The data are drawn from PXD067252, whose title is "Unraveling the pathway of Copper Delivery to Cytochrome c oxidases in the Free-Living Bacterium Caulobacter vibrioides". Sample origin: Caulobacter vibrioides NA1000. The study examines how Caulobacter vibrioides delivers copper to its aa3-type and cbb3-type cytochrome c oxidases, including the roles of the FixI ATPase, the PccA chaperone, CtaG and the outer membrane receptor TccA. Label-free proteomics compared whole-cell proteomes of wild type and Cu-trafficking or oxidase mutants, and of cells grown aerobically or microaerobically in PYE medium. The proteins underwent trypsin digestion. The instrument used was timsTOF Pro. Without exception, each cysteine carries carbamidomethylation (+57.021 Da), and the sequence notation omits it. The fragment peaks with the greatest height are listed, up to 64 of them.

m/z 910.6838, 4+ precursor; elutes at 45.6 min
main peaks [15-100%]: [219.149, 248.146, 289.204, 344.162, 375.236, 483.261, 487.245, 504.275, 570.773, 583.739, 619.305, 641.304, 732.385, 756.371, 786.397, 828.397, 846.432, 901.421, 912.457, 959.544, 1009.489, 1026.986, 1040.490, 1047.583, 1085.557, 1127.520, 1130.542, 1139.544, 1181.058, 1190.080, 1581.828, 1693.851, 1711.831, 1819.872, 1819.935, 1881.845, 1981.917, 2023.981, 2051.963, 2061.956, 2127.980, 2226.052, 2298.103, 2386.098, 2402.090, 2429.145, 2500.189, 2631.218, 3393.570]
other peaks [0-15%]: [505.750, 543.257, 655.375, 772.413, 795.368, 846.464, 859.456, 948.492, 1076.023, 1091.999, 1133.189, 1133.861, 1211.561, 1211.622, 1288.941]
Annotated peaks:
y3 +SIR: 375.236
y4 +E: 504.275
y5 +D: 619.305
y6 +L: 732.385
y7 +N: 846.432
y8 +Y: 1009.489
y9(2+) +M: 570.773
y10 +A: 1211.561
y19: 2051.963
y31: 3393.570
b20: 2127.980
b22 +VA: 2298.103
b23 +M: 2429.145
b24 +A: 2500.189
b25 +M: 2631.218
y4-NH3: 487.245
b18-H2O: 1981.917
b19-H2O(2+): 1026.986
a2: 219.149
Possible identities: {"FVGEDGQTIEHEVFKAPDAGVAMAMYNLDESIR": 0.90}
Mods: none | Calculated mass: 3638.7021 Da | Precursor mass error: +1.1 ppm | Backbone bonds with an ion: 12 of 32 | Taxon: Caulobacter vibrioides | Precursor neutral mass: 3638.706 Da